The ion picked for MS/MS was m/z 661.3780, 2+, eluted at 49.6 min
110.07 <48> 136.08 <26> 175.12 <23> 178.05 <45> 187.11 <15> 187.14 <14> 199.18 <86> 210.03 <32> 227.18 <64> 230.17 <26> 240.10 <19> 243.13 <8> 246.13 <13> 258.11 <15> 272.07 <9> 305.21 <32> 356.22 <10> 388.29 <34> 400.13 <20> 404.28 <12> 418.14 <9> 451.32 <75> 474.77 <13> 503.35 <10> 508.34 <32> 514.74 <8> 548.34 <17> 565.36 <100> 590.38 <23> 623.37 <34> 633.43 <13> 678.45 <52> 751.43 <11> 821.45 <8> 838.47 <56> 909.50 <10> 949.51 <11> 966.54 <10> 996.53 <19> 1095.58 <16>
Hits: {"IIEQC[Carbamidomethyl]LNK[TMTpro]": "99%"}
Modified residues: carbamidomethylation on C5 and a TMTpro tag on K8
Monoisotopic mass: 1320.7396 Da
Precursor mass error: +1.4 ppm
Backbone bonds with an ion: 6 of 7
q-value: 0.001
Taxon: Mus musculus
Precursor neutral mass: 1320.741 Da
Order not fixed by the main ion series: none
Peak identities:
110.07 <48> [none] 136.08 <26> [none] 175.12 <23> [none] 178.05 <45> [none] 187.11 <15> [none] 187.14 <14> [none] 199.18 <86> [a2] 210.03 <32> [none] 227.18 <64> [b2] 230.17 <26> [none] 240.10 <19> [EQ-H2O internal] 243.13 <8> [IE internal] 246.13 <13> [none] 258.11 <15> [EQ internal] 272.07 <9> [none] 305.21 <32> [tag ion] 356.22 <10> [b3] 388.29 <34> [none] 400.13 <20> [EQC[Carbamidomethyl]-H2O internal] 404.28 <12> [none] 418.14 <9> [EQC[Carbamidomethyl] internal] 451.32 <75> [y1] 474.77 <13> [none] 503.35 <10> [none] 508.34 <32> [none] 514.74 <8> [none] 548.34 <17> [y2-NH3] 565.36 <100> [y2] 590.38 <23> [none] 623.37 <34> [none] 633.43 <13> [none] 678.45 <52> [y3] 751.43 <11> [none] 821.45 <8> [y4-NH3] 838.47 <56> [y4] 909.50 <10> [none] 949.51 <11> [y5-NH3] 966.54 <10> [y5] 996.53 <19> [none] 1095.58 <16> [y6]

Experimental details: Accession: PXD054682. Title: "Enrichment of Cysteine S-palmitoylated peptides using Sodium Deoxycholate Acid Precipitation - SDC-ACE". Species in the dataset: Acyrthosiphon pisum and Mus musculus. Sample conditions: material: tissue membrane protein fraction (pooled TMT mix of six tissues); tmt channels: kidney, heart, brain, liver, brown adipose tissue, white adipose tissue (2 replicates each), tissue mixture; extract: SDC-ACE enriched de-palmitoylated peptides; method: TMTpro labelling, high pH RP fractionation, Orbitrap Exploris 480, HCD; fraction: high pH fraction 05. The digesting enzyme was trypsin. Peptide fragmentation: HCD.